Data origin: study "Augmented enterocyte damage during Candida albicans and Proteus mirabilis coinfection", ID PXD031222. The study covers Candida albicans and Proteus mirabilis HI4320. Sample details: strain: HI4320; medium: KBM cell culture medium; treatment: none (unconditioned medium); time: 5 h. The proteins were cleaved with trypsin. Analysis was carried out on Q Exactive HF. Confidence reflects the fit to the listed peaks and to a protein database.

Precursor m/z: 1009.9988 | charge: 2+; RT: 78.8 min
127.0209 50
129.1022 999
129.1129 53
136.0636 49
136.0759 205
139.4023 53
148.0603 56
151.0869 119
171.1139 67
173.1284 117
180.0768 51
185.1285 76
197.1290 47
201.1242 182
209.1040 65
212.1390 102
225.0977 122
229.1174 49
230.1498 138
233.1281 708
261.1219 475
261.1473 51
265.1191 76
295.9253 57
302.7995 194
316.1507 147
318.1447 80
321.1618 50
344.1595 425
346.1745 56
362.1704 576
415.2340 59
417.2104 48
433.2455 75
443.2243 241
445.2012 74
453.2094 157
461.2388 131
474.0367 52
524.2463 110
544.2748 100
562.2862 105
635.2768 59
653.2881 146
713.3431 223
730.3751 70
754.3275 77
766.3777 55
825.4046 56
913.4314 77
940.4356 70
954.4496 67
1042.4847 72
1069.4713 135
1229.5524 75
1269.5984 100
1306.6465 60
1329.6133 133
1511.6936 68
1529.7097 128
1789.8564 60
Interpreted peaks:
- y(1) +E, 148.0603
- y(2) +L, 261.1473
- y(6), 713.3431
- y(8) +EA, 913.4314
- y(9) +E, 1042.4847
- y(12) +TSV, 1329.6133
- y(14) +TV, 1529.7097
- y(16) +PY, 1789.8564
- b(2) +KT, 230.1498
- b(12), 1306.6465
- y(7)-18, 766.3777
- y(14)-18, 1511.6936
- b(2)-18, 212.1390
- Y immonium, 136.0759
Putative IDs:
* KTPYTVTSVEEAHSLDLE - fairly high, 90%
Modified residues: none
Monoisotopic mass: 2017.9844 Da
Mass error: -0.7 ppm
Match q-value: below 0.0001
Source protein: LysR-family transcriptional regulator (hexA, B4EZD2)
Residues the ladder does not order: K1-T2, P3-Y4, T5-V6, T7-V9, E11-A12, H13-D16